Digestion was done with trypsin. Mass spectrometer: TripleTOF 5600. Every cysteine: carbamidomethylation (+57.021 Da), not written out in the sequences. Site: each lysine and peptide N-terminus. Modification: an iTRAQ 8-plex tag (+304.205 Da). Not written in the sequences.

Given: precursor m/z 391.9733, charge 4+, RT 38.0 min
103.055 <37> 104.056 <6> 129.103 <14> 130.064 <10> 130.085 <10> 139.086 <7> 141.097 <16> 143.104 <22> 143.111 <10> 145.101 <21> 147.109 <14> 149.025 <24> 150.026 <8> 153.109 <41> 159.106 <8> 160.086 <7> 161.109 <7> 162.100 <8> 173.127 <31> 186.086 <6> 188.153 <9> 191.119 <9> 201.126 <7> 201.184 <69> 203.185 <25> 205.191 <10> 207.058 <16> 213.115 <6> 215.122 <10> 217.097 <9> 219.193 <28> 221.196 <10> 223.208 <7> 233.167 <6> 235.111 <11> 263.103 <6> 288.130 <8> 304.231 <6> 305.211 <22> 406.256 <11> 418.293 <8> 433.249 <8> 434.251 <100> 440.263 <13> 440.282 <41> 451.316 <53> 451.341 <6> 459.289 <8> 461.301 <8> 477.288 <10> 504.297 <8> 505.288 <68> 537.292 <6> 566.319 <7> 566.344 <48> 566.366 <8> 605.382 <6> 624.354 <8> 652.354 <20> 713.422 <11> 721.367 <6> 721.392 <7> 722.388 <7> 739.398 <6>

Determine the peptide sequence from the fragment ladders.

Converting the precursor at m/z 391.9733 (4+) to neutral mass gives 1563.864 Da.

y ions read from the C-terminal end; the starting point is water plus a proton (19.018):
y1 451.316: +432.298 = K(+304.21)
y2 566.344: +115.028 = D
y3 713.422: +147.078 = F
From the final y ion to the whole peptide (MH+): 851.45 = an unassigned stretch

b series, read from the N-terminus, beginning at a proton (1.007):
b1 434.251: +433.244 = E with the terminal +304.21
b2 505.288: +71.037 = A
b3 652.354: +147.066 = F
b4 739.398: +87.044 = S

Given the precursor mass, the b ion at 739.398 and the y ion at 713.422 break bonds that are 113.06 apart: L/I

Peptide match EAFSLFDK; calc. mass 1563.876 Da. The ladders do not distinguish L from I.

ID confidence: 99%
Identified fragments:
cleaved tag: 305.211
a1: 406.256
b1: 434.251
y1: 451.316
a2: 477.288
b2: 505.288
y7(2+): 566.319
y2: 566.344
a3: 624.354
b3: 652.354
y3: 713.422
b4-H2O: 721.392
b4: 739.398